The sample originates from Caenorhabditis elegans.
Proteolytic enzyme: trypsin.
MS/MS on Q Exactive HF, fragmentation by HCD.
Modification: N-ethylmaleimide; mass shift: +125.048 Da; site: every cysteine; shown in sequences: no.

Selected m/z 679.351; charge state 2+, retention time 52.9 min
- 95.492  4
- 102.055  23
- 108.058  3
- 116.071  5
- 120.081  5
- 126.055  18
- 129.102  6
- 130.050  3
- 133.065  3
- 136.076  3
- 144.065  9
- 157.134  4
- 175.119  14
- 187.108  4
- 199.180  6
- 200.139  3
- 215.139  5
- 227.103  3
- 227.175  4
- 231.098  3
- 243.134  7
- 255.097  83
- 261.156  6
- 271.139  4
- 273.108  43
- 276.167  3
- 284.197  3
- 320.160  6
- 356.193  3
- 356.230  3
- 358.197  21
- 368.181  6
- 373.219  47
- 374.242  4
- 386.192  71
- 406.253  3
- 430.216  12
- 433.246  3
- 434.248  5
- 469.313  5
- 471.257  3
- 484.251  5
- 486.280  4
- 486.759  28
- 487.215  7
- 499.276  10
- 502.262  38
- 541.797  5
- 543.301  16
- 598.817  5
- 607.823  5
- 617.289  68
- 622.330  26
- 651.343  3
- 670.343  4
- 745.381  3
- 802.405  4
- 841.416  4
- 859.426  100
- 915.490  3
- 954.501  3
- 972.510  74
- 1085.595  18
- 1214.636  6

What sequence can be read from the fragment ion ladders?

A precursor at m/z 679.351 with charge 2+ means a neutral mass of 1356.687 Da.

The y series is read from the C-terminus and starts from water plus a proton (19.018):
y1 175.119: +156.101 = R
y2 276.167: +101.048 = T
y3 373.219: +97.052 = P
y4 502.262: +129.043 = E
y5 617.289: +115.027 = D
y? 859.426: +242.137 = perhaps E + L/I, or K + N (order unknown)
y? 972.510: +113.084 = L/I
y? 1085.595: +113.085 = L/I
y? 1214.636: +129.041 = E
Spacing between the final y ion and MH+: 143.06 = T with the terminal +42.01

b series from the N-terminal end, starting value H+ (1.007):
b1 144.065: +143.058 = T with the terminal +42.01
b2 273.108: +129.043 = E
b3 386.192: +113.084 = L/I
b4 499.276: +113.084 = L/I

Reading, N- to C-terminus: [Acetyl]-TELL<gap 242.137>DEPTR (unresolved stretches are given as masses). I and L are not distinguished.

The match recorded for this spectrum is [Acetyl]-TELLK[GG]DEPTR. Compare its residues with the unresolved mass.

K[GG] accounts for the 242.137 gap (calc. 242.138).
Total: 1356.689 Da calculated, 1356.687 Da from the precursor.

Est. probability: 99%
Fragment matches: imm. E (102.055) | a1 (116.071) | b1 (144.065) | y1 (175.119) | internal LL-CO (199.180) | internal EL-CO (215.139) | internal EP (227.103) | internal LL (227.175) | internal EL (243.134) | b2-H2O (255.097) | b2 (273.108) | y2 (276.167) | y3-NH3 (356.193) | internal LK[GG] (356.230) | a3 (358.197) | b3-H2O (368.181) | y3 (373.219) | b3 (386.192) | y6^2 (430.216) | internal LLK[GG] (469.313) | internal LK[GG]D (471.257) | y4-H2O (484.251) | y7^2 (486.759) | internal K[GG]DE (487.215) | b4 (499.276) | y4 (502.262) | y8^2 (543.301) | y9-H2O^2 (598.817) | y9^2 (607.823) | y5 (617.289) | parent-H2O^2 (670.343) | y6-H2O (841.416) | y6 (859.426) | y7-H2O (954.501) | y7 (972.510) | y8 (1085.595) | y9 (1214.636)